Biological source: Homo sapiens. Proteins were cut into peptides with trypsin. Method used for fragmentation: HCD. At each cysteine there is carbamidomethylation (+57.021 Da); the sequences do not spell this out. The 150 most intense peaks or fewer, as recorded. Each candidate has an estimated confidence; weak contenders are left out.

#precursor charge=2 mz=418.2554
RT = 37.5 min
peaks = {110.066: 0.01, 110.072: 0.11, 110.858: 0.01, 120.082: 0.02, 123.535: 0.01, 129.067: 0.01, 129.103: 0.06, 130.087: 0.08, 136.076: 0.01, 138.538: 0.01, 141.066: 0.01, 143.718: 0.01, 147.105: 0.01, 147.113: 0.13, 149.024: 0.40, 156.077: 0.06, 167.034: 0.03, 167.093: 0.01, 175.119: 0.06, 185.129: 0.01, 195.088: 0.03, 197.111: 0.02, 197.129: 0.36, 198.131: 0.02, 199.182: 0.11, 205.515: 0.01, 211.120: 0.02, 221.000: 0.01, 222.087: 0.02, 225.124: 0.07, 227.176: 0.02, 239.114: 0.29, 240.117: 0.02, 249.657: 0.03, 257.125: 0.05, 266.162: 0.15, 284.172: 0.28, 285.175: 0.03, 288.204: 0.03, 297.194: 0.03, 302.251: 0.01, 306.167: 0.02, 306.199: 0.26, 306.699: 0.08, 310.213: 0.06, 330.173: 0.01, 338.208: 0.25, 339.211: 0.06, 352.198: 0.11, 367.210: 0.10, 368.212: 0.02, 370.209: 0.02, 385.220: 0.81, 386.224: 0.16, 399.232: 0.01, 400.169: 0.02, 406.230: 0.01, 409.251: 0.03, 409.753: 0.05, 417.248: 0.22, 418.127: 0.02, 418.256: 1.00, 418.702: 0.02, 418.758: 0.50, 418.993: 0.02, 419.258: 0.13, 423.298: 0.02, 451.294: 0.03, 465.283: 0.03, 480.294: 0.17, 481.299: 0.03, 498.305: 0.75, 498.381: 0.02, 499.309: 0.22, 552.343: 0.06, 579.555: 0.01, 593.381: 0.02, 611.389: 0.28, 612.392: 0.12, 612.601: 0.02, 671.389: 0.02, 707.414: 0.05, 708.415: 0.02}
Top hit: (pyro)-QLLLTHK
Confidence in the match: 0.98
Elemental formula: C39H66N10O10
Theoretical neutral mass: 834.4963 Da
Precursor mass error: -0.1 ppm
Explained intensity: 84%
Backbone bonds with an ion: 5 of 6
Neutral mass: 834.496 Da
What each peak is: {"147.11": "y1", "284.17": "y2", "385.22": "y3", "498.31": "y4", "249.66": "y4++", "611.39": "y5", "306.20": "y5++", "225.12": "b2", "338.21": "b3", "451.29": "b4", "552.34": "b5", "129.10": "y1-H2O", "130.09": "y1-NH3", "266.16": "y2-H2O", "367.21": "y3-H2O", "480.29": "y4-H2O", "593.38": "y5-H2O", "297.19": "y5-H2O++", "671.39": "b6-H2O", "197.13": "a2", "310.21": "a3", "423.30": "a4", "409.25": "precursor-H2O++", "418.26": "precursor++", "199.18": "internal LL-CO", "211.12": "internal TH-CO", "227.18": "internal LL", "239.11": "internal TH", "352.20": "internal LTH", "465.28": "internal LLTH", "110.07": "immonium H", "198.13": "a2 isotope", "240.12": "internal TH isotope", "285.18": "y2 isotope", "306.70": "y5++ isotope", "339.21": "b3 isotope", "368.21": "y3-H2O isotope", "386.22": "y3 isotope", "418.76": "precursor++ isotope", "419.26": "precursor++ 2nd isotope", "481.30": "y4-H2O isotope", "499.31": "y4 isotope", "612.39": "y5 isotope"}